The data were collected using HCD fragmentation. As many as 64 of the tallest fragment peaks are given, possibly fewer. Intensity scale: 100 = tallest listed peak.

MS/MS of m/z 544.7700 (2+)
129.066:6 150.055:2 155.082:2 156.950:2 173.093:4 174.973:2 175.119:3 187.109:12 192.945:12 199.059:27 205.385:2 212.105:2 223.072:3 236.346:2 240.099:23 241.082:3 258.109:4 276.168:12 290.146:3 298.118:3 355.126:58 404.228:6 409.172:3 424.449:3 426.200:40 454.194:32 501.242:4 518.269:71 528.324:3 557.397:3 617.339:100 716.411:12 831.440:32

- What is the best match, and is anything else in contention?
  - EQDVVNQTR [confident]

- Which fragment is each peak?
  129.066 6 ?
150.055 2 ?
155.082 2 ?
156.950 2 ?
173.093 4 ?
174.973 2 ?
175.119 3 y1
187.109 12 ?
192.945 12 ?
199.059 27 ?
205.385 2 ?
212.105 2 ?
223.072 3 ?
236.346 2 ?
240.099 23 b2-H2O
241.082 3 b2-NH3
258.109 4 b2
276.168 12 y2
290.146 3 ?
298.118 3 ?
355.126 58 b3-H2O
404.228 6 y3
409.172 3 ?
424.449 3 ?
426.200 40 ?
454.194 32 b4-H2O
501.242 4 y4-NH3
518.269 71 y4
528.324 3 ?
557.397 3 ?
617.339 100 y5
716.411 12 y6
831.440 32 y7

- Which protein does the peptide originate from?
  Gametocyte-specific factor 1 (GTSF1, Q8WW33), residues 78 to 86.

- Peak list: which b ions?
  b2.

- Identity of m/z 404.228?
  At m/z 404.228: y3, corresponding to the last 3 residues (QTR), charge 1+.

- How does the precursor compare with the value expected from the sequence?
  Expected m/z 544.7702; deviation -0.3 ppm.